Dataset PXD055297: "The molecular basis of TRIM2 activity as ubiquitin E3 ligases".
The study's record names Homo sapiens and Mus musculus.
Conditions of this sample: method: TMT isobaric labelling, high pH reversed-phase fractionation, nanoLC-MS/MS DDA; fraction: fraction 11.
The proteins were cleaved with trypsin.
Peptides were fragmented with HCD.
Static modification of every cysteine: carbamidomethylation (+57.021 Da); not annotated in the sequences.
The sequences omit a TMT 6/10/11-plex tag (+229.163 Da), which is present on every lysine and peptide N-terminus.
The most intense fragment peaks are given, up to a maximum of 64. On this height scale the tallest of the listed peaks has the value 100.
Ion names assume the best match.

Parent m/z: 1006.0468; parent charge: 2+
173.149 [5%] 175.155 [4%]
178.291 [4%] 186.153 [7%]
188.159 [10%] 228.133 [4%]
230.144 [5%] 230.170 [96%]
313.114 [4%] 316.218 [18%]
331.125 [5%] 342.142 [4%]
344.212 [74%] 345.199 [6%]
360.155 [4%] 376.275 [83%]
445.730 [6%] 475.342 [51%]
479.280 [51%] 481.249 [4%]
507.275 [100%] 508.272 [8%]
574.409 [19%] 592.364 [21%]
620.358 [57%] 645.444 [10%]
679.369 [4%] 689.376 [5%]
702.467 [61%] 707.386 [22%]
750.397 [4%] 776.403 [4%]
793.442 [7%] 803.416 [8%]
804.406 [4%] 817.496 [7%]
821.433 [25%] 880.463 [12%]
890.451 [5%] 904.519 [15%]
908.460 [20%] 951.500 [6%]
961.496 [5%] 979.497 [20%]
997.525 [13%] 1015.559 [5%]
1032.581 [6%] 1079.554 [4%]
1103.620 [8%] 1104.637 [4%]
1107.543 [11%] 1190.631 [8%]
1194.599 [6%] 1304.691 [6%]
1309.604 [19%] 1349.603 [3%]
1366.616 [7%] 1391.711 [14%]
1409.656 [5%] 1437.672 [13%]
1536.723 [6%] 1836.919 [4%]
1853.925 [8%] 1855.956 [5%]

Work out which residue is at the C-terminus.
Lysine (K).

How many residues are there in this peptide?
Its length is 15 residues.

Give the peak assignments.
376.275 → y1+
475.342 → y2+
574.409 → y3+
645.444 → y4+
702.467 → y5+
817.496 → y6+
904.519 → y7+
1032.581 → y8+
1103.620 → y9+
1190.631 → y10+
1304.691 → y11+
1391.711 → y12+
344.212 → b1+
507.275 → b2+
620.358 → b3+
707.386 → b4+
821.433 → b5+
908.460 → b6+
979.497 → b7+
1107.543 → b8+
1194.599 → b9+
1309.604 → b10+
1366.616 → b11+
1437.672 → b12+
1536.723 → b13+
1015.559 → y8-NH3+
689.376 → b4-H2O+
803.416 → b5-H2O+
804.406 → b5-NH3+
890.451 → b6-H2O+
961.496 → b7-H2O+
1349.603 → b11-NH3+
316.218 → a1+
479.280 → a2+
592.364 → a3+
880.463 → a6+
951.500 → a7+
1079.554 → a8+
997.525 → precursor-NH3++
228.133 → int. GAV
313.114 → int. QSN(deam)-H2O
331.125 → int. QSN(deam)
230.170 → whole tag

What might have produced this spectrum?
NYISNSAQSN(deam)GAVVK (0.99)

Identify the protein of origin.
Neurexin-1 (NRXN1, Q9ULB1, Homo sapiens), residues 1440 to 1454 (other genes whose proteins hold it: 4).

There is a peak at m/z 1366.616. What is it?
The peak at m/z 1366.616 is b11+: the first 11 residues (NYISNSAQSNG), charge 1+.